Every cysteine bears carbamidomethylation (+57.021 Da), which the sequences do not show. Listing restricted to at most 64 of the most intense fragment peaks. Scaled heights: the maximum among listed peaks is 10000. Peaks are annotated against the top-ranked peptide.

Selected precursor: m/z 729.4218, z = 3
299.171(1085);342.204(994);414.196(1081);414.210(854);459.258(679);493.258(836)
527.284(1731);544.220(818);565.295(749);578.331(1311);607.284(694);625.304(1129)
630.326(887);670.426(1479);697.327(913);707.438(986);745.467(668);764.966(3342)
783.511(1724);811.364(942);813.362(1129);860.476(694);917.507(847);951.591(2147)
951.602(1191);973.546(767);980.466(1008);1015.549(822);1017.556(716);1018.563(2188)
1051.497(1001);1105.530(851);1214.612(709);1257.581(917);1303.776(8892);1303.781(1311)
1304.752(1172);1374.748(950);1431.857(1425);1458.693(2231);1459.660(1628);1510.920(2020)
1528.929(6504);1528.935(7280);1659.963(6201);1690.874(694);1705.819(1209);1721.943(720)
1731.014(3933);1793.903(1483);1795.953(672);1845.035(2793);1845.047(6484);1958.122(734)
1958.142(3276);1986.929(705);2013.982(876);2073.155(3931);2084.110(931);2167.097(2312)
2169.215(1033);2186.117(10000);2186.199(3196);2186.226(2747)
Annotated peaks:
* 670.426 = y_6
* 783.511 = y_7 +I
* 951.602 = y_9 +PA
* 1303.776 = y_13
* 1528.929 = y_15 +PK
* 764.966 = y_15++
* 1659.963 = y_16 +M
* 1731.014 = y_17 +A
* 1845.047 = y_18 +N
* 1958.122 = y_19 +L
* 2073.155 = y_20 +D
* 342.204 = b_3 +IDL
* 527.284 = b_5 +NA
* 707.438 = y_14-H2O++
* 1510.920 = y_15-H2O
* 299.171 = internal-LNA
* 414.196 = internal-DLNA
* 578.331 = internal-PKPGPT
Ranking:
- IDLNAMPKPGPTPAINIAKPK [very strong]
Calculated mass: 2185.2293 Da
Precursor error: +6.5 ppm
Residues whose order the peaks leave open: P7-K8, P9-T12, P13-A14, N16-K21

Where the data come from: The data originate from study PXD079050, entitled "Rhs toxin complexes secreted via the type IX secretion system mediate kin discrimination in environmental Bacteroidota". Species sampled: Chryseobacterium nematophagum. The sample: material: culture supernatant (secreted proteins); time: overnight culture; extract: TCA precipitation. The protease used was trypsin. MS used: timsTOF HT.